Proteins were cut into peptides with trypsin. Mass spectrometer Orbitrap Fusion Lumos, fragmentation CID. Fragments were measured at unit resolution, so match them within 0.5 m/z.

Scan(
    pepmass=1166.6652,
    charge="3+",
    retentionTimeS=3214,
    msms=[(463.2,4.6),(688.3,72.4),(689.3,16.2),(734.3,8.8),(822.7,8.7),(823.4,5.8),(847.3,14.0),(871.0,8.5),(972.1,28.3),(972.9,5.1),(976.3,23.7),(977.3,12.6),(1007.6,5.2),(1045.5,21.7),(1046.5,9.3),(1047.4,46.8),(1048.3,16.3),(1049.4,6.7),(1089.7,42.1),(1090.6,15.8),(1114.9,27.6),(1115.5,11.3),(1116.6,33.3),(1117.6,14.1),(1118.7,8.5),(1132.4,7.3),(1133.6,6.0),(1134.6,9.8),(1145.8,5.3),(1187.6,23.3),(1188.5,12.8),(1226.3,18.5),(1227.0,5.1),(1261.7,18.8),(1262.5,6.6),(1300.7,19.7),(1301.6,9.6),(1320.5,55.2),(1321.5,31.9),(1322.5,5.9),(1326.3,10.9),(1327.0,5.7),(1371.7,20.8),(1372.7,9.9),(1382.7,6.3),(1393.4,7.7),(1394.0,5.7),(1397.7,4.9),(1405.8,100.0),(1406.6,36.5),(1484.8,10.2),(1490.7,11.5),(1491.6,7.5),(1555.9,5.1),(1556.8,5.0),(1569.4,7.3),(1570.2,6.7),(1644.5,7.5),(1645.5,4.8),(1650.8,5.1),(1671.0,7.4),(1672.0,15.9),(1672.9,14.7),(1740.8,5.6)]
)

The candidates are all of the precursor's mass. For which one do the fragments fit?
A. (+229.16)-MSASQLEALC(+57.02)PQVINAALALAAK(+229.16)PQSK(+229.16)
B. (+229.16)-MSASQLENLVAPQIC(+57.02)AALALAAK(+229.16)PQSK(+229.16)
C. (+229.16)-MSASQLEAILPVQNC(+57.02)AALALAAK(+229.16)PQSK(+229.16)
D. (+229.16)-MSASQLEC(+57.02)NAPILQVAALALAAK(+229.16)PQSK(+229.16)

A, sequence (+229.16)-MSASQLEALC(+57.02)PQVINAALALAAK(+229.16)PQSK(+229.16).

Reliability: 0.99
Peak identities:
y2: 463.2
y4: 688.3
y4 13C: 689.3
b5: 734.3
b13^2: 822.7
b6: 847.3
y13^2: 871.0
b16^2: 972.1
b7: 976.3
b17^2: 1007.6
y5: 1045.5
y5 13C: 1046.5
b8: 1047.4
b8 13C: 1048.3
y17^2: 1089.7
y6: 1116.6
y6 13C: 1117.6
y7: 1187.6
y7 13C: 1188.5
y19^2: 1226.3
y20^2: 1261.7
y8: 1300.7
y8 13C: 1301.6
b10: 1320.5
b10 13C: 1321.5
y21^2: 1326.3
y9: 1371.7
y9 13C: 1372.7
y22^2: 1382.7
b23^2: 1405.8
y10: 1484.8
y24^2: 1490.7
y11: 1555.9
y11 13C: 1556.8
y26^2: 1569.4
b13: 1644.5
b13 13C: 1645.5
y13: 1740.8